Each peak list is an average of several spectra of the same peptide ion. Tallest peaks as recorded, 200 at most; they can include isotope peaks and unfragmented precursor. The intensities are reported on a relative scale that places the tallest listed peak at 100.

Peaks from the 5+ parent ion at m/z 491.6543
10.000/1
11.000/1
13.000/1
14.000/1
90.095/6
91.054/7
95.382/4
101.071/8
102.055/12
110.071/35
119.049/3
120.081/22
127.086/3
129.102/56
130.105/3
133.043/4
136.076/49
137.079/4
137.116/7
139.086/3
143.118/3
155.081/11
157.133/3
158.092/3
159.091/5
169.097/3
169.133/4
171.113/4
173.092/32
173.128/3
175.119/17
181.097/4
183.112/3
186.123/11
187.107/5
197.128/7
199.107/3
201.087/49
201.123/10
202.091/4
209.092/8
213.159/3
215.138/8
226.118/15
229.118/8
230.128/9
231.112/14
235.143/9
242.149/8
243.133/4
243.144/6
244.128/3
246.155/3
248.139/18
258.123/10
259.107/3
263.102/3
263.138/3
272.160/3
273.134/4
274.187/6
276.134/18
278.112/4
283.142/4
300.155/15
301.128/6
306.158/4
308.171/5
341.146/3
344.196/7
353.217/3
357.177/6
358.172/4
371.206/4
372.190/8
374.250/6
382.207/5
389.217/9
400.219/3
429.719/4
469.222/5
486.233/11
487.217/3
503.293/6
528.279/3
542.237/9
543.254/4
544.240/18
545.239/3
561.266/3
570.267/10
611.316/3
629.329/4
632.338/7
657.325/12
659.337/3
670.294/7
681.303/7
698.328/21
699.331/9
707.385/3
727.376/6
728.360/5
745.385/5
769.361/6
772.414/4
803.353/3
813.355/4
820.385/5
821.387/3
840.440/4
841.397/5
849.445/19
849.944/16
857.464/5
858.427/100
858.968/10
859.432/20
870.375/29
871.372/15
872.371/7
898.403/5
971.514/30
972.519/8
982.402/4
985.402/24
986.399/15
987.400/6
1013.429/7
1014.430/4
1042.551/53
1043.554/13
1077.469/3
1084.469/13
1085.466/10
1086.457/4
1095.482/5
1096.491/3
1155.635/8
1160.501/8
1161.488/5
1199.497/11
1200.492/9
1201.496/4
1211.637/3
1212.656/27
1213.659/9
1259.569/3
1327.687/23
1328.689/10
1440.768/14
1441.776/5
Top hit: VDAEGMK(+8.01)QFIDGLALPEEEKAR
How sure: 99%
Modified residues: a heavy SILAC label on K7 | Chemical formula: C100[13C]6H172N26[15N]2O36S | Share of listed intensity explained: 34% | Bonds covered: 12 of 21 | Source protein: Adenylosuccinate lyase (purB, P0AB89) | Residues: 414-435 | Order not shown by the fragments: V1-F9, P16-E17
Ions assigned: imm(Q) at 101.071, imm(E) at 102.055, imm(F) at 120.081, y1-17 at 158.092, y1 at 175.119, a2 at 187.107, int(GLA) at 242.149, y4-18^2+ at 243.144, y2 at 246.155, int(DGLA) at 357.177, y6-18^2+ at 372.190, y3 at 374.250, int(QFI) at 389.217, y7^2+ at 429.719, int(LPEE) at 469.222, y4 at 503.293, y5 at 632.338, y7-17 at 841.397, y15-18^2+ at 849.445, y15-18^2+ iso1 at 849.944, y7 at 858.427, y7 iso1 at 859.432, y8 at 971.514, y8 iso1 at 972.519, y9 at 1042.551, y9 iso1 at 1043.554, y10 at 1155.635, y11 at 1212.656, y11 iso1 at 1213.659, y12 at 1327.687, y12 iso1 at 1328.689, y13 at 1440.768, y13 iso1 at 1441.776

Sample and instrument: In terms of species, the sample is from Escherichia coli. Fragmentation method: HCD.